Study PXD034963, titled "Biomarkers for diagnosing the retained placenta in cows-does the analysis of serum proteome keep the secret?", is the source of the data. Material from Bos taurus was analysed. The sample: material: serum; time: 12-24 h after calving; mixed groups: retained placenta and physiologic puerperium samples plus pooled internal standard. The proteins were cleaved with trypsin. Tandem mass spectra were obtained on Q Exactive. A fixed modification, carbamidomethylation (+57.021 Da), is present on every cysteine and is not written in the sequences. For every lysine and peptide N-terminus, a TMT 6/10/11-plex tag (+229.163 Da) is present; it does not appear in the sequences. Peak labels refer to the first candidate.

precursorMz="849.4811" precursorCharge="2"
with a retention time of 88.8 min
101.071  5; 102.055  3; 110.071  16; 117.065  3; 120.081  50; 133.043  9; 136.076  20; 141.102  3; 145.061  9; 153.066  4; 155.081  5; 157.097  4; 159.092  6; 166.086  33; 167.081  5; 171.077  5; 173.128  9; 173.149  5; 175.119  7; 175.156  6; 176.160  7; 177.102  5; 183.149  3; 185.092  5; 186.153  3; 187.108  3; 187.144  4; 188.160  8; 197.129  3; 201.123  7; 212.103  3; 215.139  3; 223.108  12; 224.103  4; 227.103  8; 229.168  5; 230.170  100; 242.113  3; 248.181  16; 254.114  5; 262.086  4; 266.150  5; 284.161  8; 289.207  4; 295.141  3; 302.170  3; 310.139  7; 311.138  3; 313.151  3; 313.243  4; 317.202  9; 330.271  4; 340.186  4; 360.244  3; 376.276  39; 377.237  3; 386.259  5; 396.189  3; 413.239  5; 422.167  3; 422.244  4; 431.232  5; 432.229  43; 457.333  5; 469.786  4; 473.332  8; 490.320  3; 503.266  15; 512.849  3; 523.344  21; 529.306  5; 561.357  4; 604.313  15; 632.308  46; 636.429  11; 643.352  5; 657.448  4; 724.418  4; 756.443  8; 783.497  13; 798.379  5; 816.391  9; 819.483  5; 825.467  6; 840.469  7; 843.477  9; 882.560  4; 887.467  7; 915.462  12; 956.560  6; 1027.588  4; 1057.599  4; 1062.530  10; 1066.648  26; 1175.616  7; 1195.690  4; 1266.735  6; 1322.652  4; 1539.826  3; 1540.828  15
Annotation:
mz,ion
376.276,y1
523.344,y2
636.429,y3
783.497,y4
882.560,y5
1066.648,y7
1195.690,y8
1266.735,y9
317.202,b1
432.229,b2
503.266,b3
632.308,b4
816.391,b6
915.462,b7
1062.530,b8
1175.616,b9
798.379,b6-H2O
289.207,a1
604.313,a4
887.467,a7
840.469,p-H2O²⁺
266.150,internal PSV-H2O
284.161,internal PSV
431.232,internal PSVF
102.055,Imm-E
120.081,Imm-F
230.170,tag ion
Proposed sequence: SDAEPSVFLFK, probability 0.99
Modified residues: only the fixed ones
Chemical formula: C74[13C]8H126N14[15N]2O22
Calculated monoisotopic mass: 1696.9442 Da
Precursor mass error: +2.0 ppm
Share of listed intensity explained: 53%
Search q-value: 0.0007
Source protein: IGK protein (IGK, Q05B55)
Organism: Bos taurus
Measured neutral mass: 1696.948 Da